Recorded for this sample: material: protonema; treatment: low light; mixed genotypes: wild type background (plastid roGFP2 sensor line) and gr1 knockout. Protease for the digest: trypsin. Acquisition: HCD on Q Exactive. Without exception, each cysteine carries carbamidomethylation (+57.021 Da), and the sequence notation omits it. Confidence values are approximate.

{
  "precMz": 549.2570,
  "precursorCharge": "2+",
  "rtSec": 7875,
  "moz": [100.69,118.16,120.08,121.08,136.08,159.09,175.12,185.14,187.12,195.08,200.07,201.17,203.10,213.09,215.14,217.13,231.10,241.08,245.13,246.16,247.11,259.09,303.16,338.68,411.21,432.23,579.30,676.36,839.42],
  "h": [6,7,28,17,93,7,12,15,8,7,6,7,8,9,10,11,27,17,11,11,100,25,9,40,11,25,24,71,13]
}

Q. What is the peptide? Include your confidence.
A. EEYPFWAR
Chance of being right: 0.99

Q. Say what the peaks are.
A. [(120.08, "imm F"), (136.08, "imm Y"), (159.09, "imm W"), (175.12, "y1"), (217.13, "internal PF-CO"), (231.10, "a2"), (241.08, "b2-H2O"), (245.13, "internal PF"), (246.16, "y2"), (259.09, "b2"), (338.68, "y5^2"), (432.23, "y3"), (579.30, "y4"), (676.36, "y5"), (839.42, "y6")]